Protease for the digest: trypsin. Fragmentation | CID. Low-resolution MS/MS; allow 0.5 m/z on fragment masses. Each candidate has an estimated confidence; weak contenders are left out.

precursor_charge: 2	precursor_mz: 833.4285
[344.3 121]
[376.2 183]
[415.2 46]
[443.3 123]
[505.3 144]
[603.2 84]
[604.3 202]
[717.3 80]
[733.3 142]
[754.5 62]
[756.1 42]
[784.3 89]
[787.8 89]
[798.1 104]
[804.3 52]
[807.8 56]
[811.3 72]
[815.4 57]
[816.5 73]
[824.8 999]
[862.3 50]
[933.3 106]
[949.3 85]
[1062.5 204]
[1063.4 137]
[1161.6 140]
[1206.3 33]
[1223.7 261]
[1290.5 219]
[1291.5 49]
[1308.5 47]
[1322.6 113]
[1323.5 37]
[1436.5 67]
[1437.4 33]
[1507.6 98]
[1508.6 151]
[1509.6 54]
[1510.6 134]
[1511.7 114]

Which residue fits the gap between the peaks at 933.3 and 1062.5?
That is a gap of 129.2, so it matches glutamate (E) (residue mass 129.0).

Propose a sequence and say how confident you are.
1. [TMT6plex]-NVC[Carbamidomethyl]NSEEVEK[TMT6plex]: 99%

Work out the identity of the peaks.
344.3 b1 | 376.2 y1 | 415.2 a2 | 443.3 b2 | 505.3 y2 | 603.2 b3 | 604.3 y3 | 717.3 b4 | 733.3 y4 | 804.3 b5 | 824.8 precursor-H2O^2+ | 862.3 y5 | 933.3 b6 | 949.3 y6 | 1062.5 b7 | 1161.6 b8 | 1206.3 y8-NH3 | 1223.7 y8 | 1290.5 b9 | 1291.5 b9 M+1 | 1322.6 y9 | 1323.5 y9 M+1

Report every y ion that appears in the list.
y1, y2, y3, y4, y5, y6, y8 and y9.

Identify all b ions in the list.
b1, b2, b3, b4, b5, b6, b7, b8 and b9.

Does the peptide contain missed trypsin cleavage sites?
Count: 0.

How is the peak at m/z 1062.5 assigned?
Assignment for m/z 1062.5: b7, i.e. the first 7 residues (NVCNSEE), charge 1+.